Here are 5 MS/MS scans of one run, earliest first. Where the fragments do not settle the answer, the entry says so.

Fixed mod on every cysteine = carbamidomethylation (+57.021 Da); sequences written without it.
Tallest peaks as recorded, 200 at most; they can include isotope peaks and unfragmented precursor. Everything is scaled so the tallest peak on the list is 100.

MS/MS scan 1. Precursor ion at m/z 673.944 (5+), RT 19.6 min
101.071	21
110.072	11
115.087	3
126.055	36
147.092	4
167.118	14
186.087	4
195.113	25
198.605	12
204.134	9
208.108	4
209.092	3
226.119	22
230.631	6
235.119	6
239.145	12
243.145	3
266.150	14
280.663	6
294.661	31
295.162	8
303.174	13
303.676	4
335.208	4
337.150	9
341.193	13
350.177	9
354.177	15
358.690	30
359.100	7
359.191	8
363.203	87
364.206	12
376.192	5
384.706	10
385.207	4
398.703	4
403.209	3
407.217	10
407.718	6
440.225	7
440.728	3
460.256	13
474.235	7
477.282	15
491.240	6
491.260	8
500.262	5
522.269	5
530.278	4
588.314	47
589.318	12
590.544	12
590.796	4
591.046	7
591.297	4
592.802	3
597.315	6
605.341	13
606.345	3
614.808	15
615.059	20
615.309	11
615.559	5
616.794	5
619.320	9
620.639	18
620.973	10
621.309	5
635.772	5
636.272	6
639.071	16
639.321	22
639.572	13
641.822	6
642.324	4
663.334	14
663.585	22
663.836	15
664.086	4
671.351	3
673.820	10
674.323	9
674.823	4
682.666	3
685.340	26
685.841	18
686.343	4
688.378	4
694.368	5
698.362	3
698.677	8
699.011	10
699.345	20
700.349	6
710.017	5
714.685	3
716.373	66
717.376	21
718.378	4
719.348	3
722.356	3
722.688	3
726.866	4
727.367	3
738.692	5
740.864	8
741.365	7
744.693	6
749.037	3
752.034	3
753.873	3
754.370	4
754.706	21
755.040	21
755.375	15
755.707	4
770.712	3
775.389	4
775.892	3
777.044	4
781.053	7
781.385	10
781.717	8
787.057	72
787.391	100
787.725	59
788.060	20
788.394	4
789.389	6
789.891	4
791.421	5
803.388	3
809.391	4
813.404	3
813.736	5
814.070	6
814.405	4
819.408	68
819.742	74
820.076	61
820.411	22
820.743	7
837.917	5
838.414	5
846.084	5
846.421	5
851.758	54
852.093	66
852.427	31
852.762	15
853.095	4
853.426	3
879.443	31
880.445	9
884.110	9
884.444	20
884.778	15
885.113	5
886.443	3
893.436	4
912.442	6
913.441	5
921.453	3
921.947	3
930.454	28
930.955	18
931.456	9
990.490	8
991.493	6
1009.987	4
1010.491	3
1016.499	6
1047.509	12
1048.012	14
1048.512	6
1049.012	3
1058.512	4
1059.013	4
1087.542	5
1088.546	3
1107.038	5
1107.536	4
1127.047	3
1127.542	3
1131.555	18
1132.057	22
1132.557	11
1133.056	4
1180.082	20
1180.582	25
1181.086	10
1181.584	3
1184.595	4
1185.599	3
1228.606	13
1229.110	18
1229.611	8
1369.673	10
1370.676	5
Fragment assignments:
787.391: y21^3 M+1
363.203: b4
819.742: y22^3 M+1
787.057: y21^3
819.408: y22^3
716.373: b7
852.093: y23^3 M+1
820.076: y22^3 M+2
787.725: y21^3 M+2
851.758: y23^3
588.314: b6
852.427: y23^3 M+2
879.443: y8
930.454: y16^2
685.340: y12^2
195.113: b2
1180.582: y21^2 M+1
1132.057: y20^2 M+1
226.119: int PQ
820.411: y22^3 M+3
755.040: y20^3 M+1
101.071: Imm-Q
754.706: y20^3
717.376: b7 M+1
1180.082: y21^2
699.345: b7-17
884.444: y24^3 M+1
788.060: y21^3 M+3
685.841: y12^2 M+1
930.955: y16^2 M+1
1131.555: y20^2
620.639: y16^3
1229.110: y22^2 M+1
354.177: int PQQ
755.375: y20^3 M+2
852.762: y23^3 M+3
884.778: y24^3 M+2
167.118: a2
1048.012: y18^2 M+1
266.150: int PPA
1228.606: y22^2
460.256: b5
341.193: y3
589.318: b6 M+1
1047.509: y18^2
364.206: b4 M+1
110.072: Imm-H
1132.557: y20^2 M+2
699.011: y18^3 M+1
620.973: y16^3 M+1
1181.086: y21^2 M+2
1369.673: y12
204.134: y2
880.445: y8 M+1
884.110: y24^3
619.320: int PPAPQQ
931.456: y16^2 M+2
491.260: int PPAPQ
1229.611: y22^2 M+2
698.677: y18^3
440.225: y8^2
700.349: b7-17 M+1
235.119: int PH
1048.512: y18^2 M+2
491.240: int HPQQ
1016.499: y9
597.315: int PPPAPH
500.262: int PPAPH
522.269: int PAPQQ
885.113: y24^3 M+3
1370.676: y12 M+1
621.309: y16^3 M+2
335.208: a4
688.378: a7
1133.056: y20^2 M+3
686.343: y12^2 M+2
809.391: y14-17^2
718.378: b7 M+2
754.370: y13^2 M+1
755.707: y20^3 M+3
722.688: y19^3 M+1
1181.584: y21^2 M+3
1049.012: y18^2 M+3
698.362: b7-18
753.873: y13^2
440.728: y8^2 M+1
403.209: int PAPH
722.356: y19^3
Matches:
* PPPAPQQPPPPPAPHPQQHPQQHPQNQAHGK	near certain, 99%
Calculated mass: 3364.6715 Da
Source protein: Cytoskeleton-associated protein 4 (CKAP4, Q07065)
Precursor neutral mass: 3364.684 Da

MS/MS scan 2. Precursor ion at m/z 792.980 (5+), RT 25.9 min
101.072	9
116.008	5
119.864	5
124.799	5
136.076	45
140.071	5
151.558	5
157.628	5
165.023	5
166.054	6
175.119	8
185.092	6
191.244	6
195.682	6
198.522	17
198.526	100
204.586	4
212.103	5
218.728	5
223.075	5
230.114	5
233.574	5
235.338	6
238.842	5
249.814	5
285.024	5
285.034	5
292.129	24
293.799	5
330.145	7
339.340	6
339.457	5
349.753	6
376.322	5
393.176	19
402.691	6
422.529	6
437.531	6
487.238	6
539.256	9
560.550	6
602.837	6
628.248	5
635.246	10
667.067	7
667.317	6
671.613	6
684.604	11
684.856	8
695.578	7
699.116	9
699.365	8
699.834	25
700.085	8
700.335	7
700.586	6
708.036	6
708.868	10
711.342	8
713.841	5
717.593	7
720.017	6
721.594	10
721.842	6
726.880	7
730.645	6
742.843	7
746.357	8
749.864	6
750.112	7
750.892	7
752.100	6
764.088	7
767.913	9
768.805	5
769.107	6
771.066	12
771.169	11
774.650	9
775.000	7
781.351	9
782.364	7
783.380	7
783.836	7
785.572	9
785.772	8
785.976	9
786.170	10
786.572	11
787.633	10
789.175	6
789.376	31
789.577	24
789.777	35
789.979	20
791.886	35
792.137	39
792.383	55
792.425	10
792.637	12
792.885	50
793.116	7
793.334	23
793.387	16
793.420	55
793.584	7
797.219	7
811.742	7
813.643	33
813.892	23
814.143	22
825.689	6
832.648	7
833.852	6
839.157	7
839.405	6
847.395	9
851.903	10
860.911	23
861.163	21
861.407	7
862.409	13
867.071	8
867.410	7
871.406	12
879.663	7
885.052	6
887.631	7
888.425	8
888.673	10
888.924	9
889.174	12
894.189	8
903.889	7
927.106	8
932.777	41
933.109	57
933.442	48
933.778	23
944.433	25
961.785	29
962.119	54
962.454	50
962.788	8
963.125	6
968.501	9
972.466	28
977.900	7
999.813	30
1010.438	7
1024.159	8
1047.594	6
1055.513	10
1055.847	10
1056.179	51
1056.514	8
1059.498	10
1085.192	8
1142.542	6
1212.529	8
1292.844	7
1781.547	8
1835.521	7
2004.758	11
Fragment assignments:
933.109: y25^3 M+1
962.119: y26^3 M+1
962.454: y26^3 M+2
933.442: y25^3 M+2
136.076: Imm-Y
932.777: y25^3
789.777: precursor-17^5 M+2
789.376: precursor-17^5
961.785: y26^3
972.466: y9
789.577: precursor-17^5 M+1
933.778: y25^3 M+3
789.979: precursor-17^5 M+3
393.176: b3
862.409: b16-18^2
871.406: b16^2
1055.847: y29^3 M+1
1055.513: y29^3
1059.498: y10
101.072: a1
539.256: y5
711.342: y19^3
746.357: y14^2
962.788: y26^3 M+3
888.425: b24^3
175.119: y1
402.691: y7^2
789.175: precursor-18^5
667.317: y6
1142.542: y11-18
212.103: b2-18
230.114: b2
Matches:
* QTYQSTSPALSPTHQNSHYRPSPPHTSPAHQGGSYR selected as M+1	very likely, 85%
Calculated mass: 3958.8484 Da
Source protein: Protein TANC2 (TANC2, Q9HCD6)
Precursor neutral mass: 3959.864 Da (M+1 peak)

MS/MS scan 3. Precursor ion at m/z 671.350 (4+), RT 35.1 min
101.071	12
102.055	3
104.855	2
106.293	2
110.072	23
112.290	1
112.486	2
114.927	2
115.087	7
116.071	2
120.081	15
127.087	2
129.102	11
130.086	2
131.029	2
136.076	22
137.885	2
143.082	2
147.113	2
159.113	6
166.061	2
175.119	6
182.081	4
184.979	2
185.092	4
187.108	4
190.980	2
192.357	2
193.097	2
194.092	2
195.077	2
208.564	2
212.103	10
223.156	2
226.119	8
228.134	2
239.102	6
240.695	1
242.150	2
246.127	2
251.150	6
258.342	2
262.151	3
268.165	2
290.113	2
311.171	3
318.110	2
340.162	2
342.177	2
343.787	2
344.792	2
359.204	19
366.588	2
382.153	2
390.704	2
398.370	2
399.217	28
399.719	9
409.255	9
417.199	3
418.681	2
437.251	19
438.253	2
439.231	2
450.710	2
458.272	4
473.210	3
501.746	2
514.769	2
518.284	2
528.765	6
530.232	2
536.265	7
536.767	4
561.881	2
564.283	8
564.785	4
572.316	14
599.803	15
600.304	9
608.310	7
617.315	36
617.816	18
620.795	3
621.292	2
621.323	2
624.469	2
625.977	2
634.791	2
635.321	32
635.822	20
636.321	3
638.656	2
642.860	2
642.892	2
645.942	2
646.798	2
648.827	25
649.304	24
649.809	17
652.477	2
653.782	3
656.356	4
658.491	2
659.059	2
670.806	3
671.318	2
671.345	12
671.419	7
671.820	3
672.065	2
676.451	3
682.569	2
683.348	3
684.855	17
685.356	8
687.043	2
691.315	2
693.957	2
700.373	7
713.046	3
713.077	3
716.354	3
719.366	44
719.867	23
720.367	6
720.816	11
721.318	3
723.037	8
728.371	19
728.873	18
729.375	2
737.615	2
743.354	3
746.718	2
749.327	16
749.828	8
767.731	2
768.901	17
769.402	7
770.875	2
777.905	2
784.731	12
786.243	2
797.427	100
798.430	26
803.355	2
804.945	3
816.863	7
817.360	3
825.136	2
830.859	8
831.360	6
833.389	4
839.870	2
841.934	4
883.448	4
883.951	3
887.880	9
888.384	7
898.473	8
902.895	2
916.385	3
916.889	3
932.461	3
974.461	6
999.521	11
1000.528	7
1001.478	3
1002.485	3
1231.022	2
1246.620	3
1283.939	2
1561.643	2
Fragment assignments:
797.427: y7
719.366: b16-18^2
635.321: b14^2
399.217: y7^2
798.430: y7 M+1
648.827: y12-17^2
719.867: b16-18^2 M+1
110.072: Imm-H
635.822: b14^2 M+1
728.371: b16^2
437.251: b4
359.204: y3
728.873: b16^2 M+1
768.901: b17-18^2
684.855: b15^2
599.803: b13^2
572.316: y5
101.071: Imm-Q
999.521: y9
600.304: b13^2 M+1
409.255: a4
399.719: y7^2 M+1
898.473: y8
226.119: int PQ
564.283: b12^2
685.356: b15^2 M+1
769.402: b17-18^2 M+1
700.373: y6
1000.528: y9 M+1
115.087: int AA-28
720.367: b16-18^2 M+2
528.765: b11^2
159.113: a2
251.150: int LH
175.119: y1
458.272: y4
841.934: b18^2
185.092: int PS
187.108: b2
564.785: b12^2 M+1
883.448: b19-18^2
262.151: y2
636.321: b14^2 M+2
311.171: int NVP
883.951: b19-18^2 M+1
683.348: y6-17
340.162: int PQN
438.253: b4 M+1
777.905: b17^2
390.704: y7-17^2
342.177: y3-17
228.134: int VQ
439.231: int PQNV
242.150: int AAV
729.375: b16^2 M+2
223.156: int LH-28
143.082: int AA
Matches:
* SVLHPPGSGSHAAAVSVQTTPQNVPSR selected as M+1	toss-up, 45%
* SVLHPPGSGSHAAAVSVQ(+0.98)TTPQNVPSR	toss-up, 40%
Source protein: Eukaryotic translation initiation factor 4E transporter (EIF4ENIF1, Q9NRA8)
Precursor neutral mass: 2681.371 Da (M+1 peak)

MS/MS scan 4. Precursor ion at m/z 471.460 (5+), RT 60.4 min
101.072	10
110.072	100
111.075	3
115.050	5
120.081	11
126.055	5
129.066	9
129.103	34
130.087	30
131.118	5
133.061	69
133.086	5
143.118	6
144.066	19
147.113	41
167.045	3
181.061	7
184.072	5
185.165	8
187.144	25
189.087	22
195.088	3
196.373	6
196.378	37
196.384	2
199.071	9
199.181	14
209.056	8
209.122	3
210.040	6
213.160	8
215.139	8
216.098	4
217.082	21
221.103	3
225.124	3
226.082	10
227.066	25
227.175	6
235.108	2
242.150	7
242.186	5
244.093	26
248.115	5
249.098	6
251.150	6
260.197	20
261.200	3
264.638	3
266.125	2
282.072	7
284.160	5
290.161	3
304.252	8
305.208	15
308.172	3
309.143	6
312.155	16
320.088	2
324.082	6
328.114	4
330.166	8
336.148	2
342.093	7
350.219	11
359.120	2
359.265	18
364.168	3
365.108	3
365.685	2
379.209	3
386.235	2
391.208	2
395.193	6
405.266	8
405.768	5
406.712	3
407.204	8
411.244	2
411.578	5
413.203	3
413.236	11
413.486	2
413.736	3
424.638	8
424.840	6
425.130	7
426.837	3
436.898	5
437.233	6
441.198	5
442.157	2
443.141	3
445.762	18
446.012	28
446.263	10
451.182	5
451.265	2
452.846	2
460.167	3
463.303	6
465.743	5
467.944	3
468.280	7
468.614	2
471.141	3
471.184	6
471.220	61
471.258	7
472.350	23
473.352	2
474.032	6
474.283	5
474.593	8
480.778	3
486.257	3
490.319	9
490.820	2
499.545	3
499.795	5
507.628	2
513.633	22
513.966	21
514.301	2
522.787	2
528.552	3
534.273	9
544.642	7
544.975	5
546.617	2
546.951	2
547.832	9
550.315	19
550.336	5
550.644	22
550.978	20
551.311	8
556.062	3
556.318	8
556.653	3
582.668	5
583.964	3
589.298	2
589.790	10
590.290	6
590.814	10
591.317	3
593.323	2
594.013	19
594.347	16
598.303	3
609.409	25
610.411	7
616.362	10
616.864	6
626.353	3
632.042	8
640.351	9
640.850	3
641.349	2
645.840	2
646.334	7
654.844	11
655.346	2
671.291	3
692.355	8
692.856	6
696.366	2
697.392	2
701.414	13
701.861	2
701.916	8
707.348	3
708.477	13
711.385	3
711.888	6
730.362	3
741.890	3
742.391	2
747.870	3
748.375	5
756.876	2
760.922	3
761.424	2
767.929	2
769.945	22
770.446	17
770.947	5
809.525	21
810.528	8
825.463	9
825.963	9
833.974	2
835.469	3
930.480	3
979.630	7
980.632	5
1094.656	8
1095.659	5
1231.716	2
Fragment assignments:
110.072: Imm-H
147.113: y1
129.103: y1-18
130.087: y1-17
244.093: b2
227.066: b2-17
609.409: y5
513.633: y14^3
769.945: y14^2
513.966: y14^3 M+1
809.525: y7
260.197: y2
594.013: y16^3
359.265: y3
770.446: y14^2 M+1
312.155: int DTL-18
594.347: y16^3 M+1
305.208: y5^2
701.414: y13^2
708.477: y6
350.219: int VHL
226.082: b2-18
101.072: Imm-Q
616.362: y11^2
825.463: y15-17^2
547.832: y10^2
825.963: y15-17^2 M+1
490.319: y9^2
556.318: y15^3
405.266: y7^2
701.916: y13^2 M+1
330.166: int DTL
1094.656: y10
810.528: y7 M+1
468.280: y13^3 M+1
471.258: precursor^5
979.630: y9
342.093: b3-17
610.411: y5 M+1
463.303: int HLVI
616.864: y11^2 M+1
1095.659: y10 M+1
770.947: y14^2 M+2
980.632: y9 M+1
405.768: y7^2 M+1
242.186: y2-18
411.578: y11^3 M+1
216.098: a2
467.944: y13^3
460.167: b4
308.172: int HGI
111.075: Imm-H M+1
443.141: b4-17
556.653: y15^3 M+1
261.200: y2 M+1
379.209: int IQH
514.301: y14^3 M+2
442.157: b4-18
451.265: int LTVH
468.614: y13^3 M+2
411.244: y11^3
490.820: y9^2 M+1
833.974: y15^2
359.120: b3
1231.716: y11
Matches:
* DQDTLIQHGIHDGLTVHLVIK selected as M+1	very likely, 90%
Calculated mass: 2351.2597 Da
Source protein: Ubiquilin-2 (UBQLN2, Q9UHD9)
Precursor neutral mass: 2352.264 Da (M+1 peak)

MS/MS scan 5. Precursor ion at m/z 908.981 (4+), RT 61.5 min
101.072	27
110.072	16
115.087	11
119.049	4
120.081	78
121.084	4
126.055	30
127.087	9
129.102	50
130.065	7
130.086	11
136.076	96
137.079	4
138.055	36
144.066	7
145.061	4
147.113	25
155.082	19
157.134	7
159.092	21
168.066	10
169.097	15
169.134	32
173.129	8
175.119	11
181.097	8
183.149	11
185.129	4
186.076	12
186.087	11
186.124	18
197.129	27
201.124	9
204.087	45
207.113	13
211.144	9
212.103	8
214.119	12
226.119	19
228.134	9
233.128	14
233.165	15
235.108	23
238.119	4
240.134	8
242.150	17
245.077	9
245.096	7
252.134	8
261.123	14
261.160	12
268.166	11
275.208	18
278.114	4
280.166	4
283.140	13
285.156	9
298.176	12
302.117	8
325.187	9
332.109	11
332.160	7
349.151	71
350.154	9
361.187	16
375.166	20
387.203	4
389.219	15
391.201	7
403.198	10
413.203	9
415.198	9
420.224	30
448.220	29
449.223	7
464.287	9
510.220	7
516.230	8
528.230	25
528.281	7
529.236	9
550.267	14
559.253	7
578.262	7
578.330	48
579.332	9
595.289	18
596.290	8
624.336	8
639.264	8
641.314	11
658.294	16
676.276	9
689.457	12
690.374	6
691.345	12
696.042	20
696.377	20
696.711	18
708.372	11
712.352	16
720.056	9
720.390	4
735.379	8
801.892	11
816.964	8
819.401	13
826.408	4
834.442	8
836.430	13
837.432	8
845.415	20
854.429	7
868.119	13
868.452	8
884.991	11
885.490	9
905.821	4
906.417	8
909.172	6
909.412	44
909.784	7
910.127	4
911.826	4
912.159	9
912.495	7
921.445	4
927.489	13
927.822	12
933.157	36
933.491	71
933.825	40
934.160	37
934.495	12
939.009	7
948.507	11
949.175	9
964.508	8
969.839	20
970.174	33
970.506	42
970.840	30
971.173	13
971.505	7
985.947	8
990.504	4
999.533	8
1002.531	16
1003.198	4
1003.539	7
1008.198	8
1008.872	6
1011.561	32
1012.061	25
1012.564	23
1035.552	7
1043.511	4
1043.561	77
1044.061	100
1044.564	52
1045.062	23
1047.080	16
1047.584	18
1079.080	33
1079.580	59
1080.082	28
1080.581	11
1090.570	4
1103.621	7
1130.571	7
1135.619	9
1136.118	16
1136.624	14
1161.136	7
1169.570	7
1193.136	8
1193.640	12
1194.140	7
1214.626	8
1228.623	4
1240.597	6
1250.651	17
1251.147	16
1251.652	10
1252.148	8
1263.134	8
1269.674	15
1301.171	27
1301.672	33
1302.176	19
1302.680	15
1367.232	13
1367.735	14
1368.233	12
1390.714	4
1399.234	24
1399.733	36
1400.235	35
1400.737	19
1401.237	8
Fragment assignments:
1044.061: y18^2 M+1
136.076: Imm-Y
120.081: Imm-F
1043.561: y18^2
349.151: b3
933.491: b8
1079.580: y19^2 M+1
1044.564: y18^2 M+2
129.102: y1-18
933.157: y25^3
1399.733: y25^2 M+1
1400.235: y25^2 M+2
1301.672: y23^2 M+1
1079.080: y19^2
1011.561: y18-64^2
420.224: a4
448.220: b4
1080.082: y19^2 M+2
1301.171: y23^2
101.072: Imm-Q
1012.061: y18-64^2 M+1
528.230: int PVTDD
147.113: y1
1399.234: y25^2
235.108: b2
1045.062: y18^2 M+3
1012.564: y18-64^2 M+2
696.377: y18^3 M+1
696.042: y18^3
226.119: int APG
1302.176: y23^2 M+2
1400.737: y25^2 M+3
696.711: y18^3 M+2
595.289: b5
275.208: y2
1047.584: y19-64^2 M+1
1250.651: y22^2
1047.080: y19-64^2
110.072: Imm-H
1251.147: y22^2 M+1
1136.118: y20^2 M+1
361.187: int NVF
389.219: int FLQ
1302.680: y23^2 M+3
1367.735: y25-64^2 M+1
1136.624: y20^2 M+2
1367.232: y25-64^2
207.113: a2
836.430: b7
819.401: b7-17
691.345: b6-17
689.457: y6
934.495: b8 M+1
1193.640: y21^2 M+1
298.176: int PVT
1368.233: y25-64^2 M+2
130.086: y1-17
641.314: int PVTDDI
884.991: y15^2
708.372: b6
332.109: int TDD
1080.581: y19^2 M+3
1251.652: y22^2 M+2
325.187: int QPV
350.154: b3 M+1
413.203: int PVTD
529.236: int PVTDD M+1
885.490: y15^2 M+1
1135.619: y20^2
285.156: int ANV
837.432: b7 M+1
1193.136: y21^2
1252.148: y22^2 M+3
596.290: b5 M+1
1161.136: y21-64^2
449.223: b4 M+1
578.262: b5-17
1103.621: y20-64^2
1194.140: y21^2 M+2
1390.714: y25-17^2
280.166: int PVT-18
121.084: Imm-F M+1
137.079: Imm-Y M+1
Matches:
* YANVFLQPVTDDIAPGYHSIVQRPM(+15.99)DLSTIKK	near certain, 99%
Calculated mass: 3631.8709 Da
Source protein: Bromodomain-containing protein 8 (BRD8, Q9H0E9)
Precursor neutral mass: 3631.895 Da

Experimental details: Biological source: Homo sapiens. Recorded for this sample: strain: HEK293; material: cells; fraction: 06. Protease used: trypsin. Fragmentation mode: HCD.